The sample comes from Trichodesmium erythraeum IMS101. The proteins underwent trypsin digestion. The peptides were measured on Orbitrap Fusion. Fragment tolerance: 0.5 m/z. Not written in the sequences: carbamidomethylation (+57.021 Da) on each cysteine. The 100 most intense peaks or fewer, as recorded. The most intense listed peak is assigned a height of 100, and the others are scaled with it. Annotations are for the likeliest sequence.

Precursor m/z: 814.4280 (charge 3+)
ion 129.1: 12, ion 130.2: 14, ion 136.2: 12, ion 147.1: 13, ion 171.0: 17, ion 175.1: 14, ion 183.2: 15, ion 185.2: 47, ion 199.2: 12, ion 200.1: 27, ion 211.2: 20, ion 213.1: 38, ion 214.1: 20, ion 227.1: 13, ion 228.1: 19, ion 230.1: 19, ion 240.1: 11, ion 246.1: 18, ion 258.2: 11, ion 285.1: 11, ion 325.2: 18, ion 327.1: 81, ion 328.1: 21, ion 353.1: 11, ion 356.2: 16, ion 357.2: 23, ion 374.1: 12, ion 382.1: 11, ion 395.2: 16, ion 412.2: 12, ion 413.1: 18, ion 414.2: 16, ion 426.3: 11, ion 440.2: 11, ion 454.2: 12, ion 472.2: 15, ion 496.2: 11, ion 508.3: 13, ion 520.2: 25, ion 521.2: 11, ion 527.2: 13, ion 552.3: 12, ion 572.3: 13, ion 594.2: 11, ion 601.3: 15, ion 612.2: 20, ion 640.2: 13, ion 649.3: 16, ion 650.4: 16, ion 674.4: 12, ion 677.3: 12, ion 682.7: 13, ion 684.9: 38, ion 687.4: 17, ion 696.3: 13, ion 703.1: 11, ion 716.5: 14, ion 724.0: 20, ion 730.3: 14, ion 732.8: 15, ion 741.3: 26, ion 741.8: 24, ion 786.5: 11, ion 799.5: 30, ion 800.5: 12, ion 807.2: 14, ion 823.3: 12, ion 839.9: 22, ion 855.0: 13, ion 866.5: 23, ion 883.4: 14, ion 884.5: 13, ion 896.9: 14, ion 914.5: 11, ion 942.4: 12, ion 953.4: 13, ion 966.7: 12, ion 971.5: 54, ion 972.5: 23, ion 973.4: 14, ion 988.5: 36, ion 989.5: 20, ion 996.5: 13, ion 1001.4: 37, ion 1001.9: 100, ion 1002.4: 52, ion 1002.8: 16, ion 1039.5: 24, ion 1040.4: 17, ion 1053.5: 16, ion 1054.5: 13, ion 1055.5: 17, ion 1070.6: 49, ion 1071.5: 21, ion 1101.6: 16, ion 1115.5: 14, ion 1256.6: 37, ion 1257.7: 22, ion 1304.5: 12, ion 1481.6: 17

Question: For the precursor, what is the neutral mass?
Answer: 2440.262 Da, from (m/z − 1.00728) × 3.

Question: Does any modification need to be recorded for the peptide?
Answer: No.

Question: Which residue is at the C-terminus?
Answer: Residue: lysine (K).

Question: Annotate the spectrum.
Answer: 1001.9 -> y_17++, 327.1 -> b_3, 185.2 -> a_2, 213.1 -> b_2, 357.2 -> y_3-NH3, 839.9 -> y_14++, 246.1 -> y_2, 356.2 -> y_3-H2O, 896.9 -> y_15++ or b_16++, 147.1 -> y_1, 129.1 -> y_1-H2O, 374.1 -> y_3, 440.2 -> b_4

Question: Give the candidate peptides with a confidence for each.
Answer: IVNIPILGDRVDENNEEFQVK
Chance of being right: 99%
Not ruled out: none

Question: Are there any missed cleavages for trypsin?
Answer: 1 found, after R10.

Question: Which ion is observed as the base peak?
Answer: The peak at m/z 1001.9 is y_17++: the last 17 residues (PILGDRVDENNEEFQVK), charge 2+.

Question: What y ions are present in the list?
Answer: y1, y2, y3, y14 and y17.

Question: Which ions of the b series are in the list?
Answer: b2, b3 and b4.